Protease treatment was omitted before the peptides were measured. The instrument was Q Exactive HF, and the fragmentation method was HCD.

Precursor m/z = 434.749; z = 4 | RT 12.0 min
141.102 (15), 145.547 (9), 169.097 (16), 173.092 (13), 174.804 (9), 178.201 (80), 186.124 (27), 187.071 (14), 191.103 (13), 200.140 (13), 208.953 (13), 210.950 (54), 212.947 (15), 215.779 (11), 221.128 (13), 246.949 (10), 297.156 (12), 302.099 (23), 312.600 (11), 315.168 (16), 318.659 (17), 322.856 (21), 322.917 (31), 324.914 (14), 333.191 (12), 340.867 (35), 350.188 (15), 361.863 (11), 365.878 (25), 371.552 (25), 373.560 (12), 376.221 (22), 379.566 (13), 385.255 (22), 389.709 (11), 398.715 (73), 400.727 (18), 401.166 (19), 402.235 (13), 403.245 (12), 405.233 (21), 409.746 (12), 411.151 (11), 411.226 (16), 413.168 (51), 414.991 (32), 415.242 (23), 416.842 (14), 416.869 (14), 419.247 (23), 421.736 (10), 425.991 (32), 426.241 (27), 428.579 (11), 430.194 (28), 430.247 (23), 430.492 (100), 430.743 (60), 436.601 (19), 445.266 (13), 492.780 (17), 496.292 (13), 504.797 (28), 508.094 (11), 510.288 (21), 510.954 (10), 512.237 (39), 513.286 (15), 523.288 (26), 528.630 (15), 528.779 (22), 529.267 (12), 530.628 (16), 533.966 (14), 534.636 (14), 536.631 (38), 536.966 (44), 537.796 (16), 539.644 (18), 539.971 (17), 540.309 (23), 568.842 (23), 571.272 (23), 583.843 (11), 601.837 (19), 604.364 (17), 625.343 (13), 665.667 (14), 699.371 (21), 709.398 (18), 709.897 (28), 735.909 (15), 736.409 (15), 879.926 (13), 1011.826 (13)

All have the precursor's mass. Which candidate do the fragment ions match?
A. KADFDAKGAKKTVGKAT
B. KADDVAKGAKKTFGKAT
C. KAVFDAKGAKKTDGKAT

B, KADDVAKGAKKTFGKAT. Count the b and y ions that match: 7 for A, 18 for B and 6 for C.

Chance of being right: 0.99
Identified fragments:
y2 +AT	191.103
y4 +GK	376.221
y5 +F	523.288
y10++	504.797
y11++ +K	568.842
y11+++	379.566
y12++ +A	604.364
y12+++	403.245
y16+++	536.631
b2 +KA	200.140
b3 +D	315.168
b4 +D	430.194
b5 +V	529.267
b10++	492.780
b11+++ +K	371.552
b12+++ +T	405.233
b14++ +FG	709.398
b16+++ +KA	539.644
y2-H2O	173.092
b3-H2O	297.156
b4-NH3	413.168
b5-NH3	512.237
precursor-H2O++++	430.247
precursor-NH3++++	430.492
internal ADD	302.099
internal FGK	333.191
internal KGAK	385.255
internal ADDV	401.166
precursor-NH3++++ 13C	430.743
y16+++ 13C	536.966
b14++ 13C	709.897